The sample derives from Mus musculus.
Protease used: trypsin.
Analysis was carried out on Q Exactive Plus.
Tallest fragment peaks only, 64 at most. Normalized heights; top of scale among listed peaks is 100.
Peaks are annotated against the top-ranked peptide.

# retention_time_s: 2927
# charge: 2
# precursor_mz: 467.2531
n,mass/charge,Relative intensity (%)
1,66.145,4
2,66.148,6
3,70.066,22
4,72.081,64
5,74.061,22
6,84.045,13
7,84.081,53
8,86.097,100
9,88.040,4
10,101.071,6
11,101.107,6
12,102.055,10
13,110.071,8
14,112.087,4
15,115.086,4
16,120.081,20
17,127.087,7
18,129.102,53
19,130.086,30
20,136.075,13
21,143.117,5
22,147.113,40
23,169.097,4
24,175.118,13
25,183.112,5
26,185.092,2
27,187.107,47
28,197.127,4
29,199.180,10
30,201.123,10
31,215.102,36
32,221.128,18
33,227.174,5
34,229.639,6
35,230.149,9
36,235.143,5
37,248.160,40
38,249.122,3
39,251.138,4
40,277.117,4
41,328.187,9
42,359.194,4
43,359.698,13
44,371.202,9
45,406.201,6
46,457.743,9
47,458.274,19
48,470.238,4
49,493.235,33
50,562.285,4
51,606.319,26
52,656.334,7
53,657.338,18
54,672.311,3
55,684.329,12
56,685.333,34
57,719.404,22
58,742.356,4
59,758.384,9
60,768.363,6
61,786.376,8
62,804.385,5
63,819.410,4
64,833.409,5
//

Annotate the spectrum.
imm V = 72.081, imm L/I = 86.097, a1 = 88.040, imm R-NH3 = 112.087, y1 = 175.118, a2 = 187.107, b2 = 215.102, b3 = 328.187, y4 = 406.201, y5 = 493.235, y6 = 606.319, y7 = 719.404

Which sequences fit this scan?
DVLLSSGSR, probability 99%

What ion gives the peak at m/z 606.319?
The m/z 606.319 peak is y6, meaning the last 6 residues (LSSGSR), charge 1+.

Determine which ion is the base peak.
The m/z 86.097 peak is imm L/I, meaning the immonium ion of leucine or isoleucine.

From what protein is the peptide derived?
Zinc finger protein 281 (Znf281, Q99LI5), residues 193 to 201.

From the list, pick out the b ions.
b2 and b3.